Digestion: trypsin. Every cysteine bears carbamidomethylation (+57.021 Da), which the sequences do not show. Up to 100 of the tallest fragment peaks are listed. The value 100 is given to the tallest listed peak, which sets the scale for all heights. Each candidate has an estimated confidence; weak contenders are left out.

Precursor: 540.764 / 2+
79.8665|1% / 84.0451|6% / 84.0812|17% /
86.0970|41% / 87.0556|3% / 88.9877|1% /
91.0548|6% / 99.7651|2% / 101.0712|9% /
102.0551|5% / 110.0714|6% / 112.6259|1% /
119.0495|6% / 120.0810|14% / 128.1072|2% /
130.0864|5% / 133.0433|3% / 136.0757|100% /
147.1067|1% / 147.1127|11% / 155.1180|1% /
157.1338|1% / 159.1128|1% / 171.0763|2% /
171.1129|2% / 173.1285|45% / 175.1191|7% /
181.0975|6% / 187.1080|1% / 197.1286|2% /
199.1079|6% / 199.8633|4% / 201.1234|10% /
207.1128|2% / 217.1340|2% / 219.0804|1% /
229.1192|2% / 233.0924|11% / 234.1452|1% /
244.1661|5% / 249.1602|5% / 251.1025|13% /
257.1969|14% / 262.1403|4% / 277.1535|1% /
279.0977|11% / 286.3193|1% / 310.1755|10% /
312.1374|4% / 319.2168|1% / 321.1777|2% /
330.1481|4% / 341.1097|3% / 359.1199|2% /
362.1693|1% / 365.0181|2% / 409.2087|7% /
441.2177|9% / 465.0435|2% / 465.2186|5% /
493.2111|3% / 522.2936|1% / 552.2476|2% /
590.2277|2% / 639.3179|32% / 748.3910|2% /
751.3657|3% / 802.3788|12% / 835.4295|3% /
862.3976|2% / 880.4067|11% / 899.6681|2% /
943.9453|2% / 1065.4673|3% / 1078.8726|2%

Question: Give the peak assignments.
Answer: y1 147.1127; y2 262.1403; y3 409.2087; y4 522.2936; y6 751.3657; y7 880.4067; b2 201.1234; y1-NH3 130.0864; y7-H2O 862.3976; a2 173.1285; int. END-H2O 341.1097; int. END 359.1199; immonium E-H2O 84.0451; immonium K-NH3 84.0812; immonium L/I 86.0970; immonium N 87.0556; immonium E 102.0551; immonium F 120.0810

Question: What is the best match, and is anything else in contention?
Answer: {"TVENDLFDK": "99%"}

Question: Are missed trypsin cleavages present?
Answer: None.

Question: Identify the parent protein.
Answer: RING-type domain-containing protein (A0A5K4FFL7), residues 726 to 734.